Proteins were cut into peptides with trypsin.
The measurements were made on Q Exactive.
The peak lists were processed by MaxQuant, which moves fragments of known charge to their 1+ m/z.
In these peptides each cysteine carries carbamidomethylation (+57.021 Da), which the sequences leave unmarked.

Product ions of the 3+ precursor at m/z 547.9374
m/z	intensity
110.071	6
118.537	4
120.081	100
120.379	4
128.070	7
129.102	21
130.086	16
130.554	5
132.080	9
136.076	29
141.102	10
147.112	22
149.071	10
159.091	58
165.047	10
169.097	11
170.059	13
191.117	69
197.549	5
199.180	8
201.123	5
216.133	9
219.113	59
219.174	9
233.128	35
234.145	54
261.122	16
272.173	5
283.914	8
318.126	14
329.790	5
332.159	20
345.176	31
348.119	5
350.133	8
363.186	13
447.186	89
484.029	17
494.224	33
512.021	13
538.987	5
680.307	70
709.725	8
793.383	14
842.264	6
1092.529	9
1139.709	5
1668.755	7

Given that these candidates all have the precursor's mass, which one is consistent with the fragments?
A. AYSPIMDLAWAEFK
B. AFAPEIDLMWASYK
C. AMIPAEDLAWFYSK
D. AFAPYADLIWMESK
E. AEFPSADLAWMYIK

D - AFAPYADLIWMESK. Matched b and y ions by option: 1 for A, 2 for B, 2 for C, 8 for D and 1 for E.

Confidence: 99%
Interpreted peaks: 120.081 -> imm F, 129.102 -> y1-H2O+, 130.086 -> y1-NH3+, 136.076 -> imm Y, 141.102 -> internal AP-CO, 147.112 -> y1+, 159.091 -> imm W, 169.097 -> internal AP, 191.117 -> a2+, 216.133 -> y2-H2O+, 219.113 -> b2+, 233.128 -> internal PY-CO, 234.145 -> y2+, 261.122 -> internal PY, 318.126 -> internal WM, 332.159 -> internal APY, 345.176 -> y3-H2O+, 348.119 -> internal MES, 350.133 -> internal YAD, 363.186 -> y3+, 447.186 -> internal PYAD, 494.224 -> y4+, 680.307 -> y5+, 793.383 -> y6+, 1092.529 -> y9+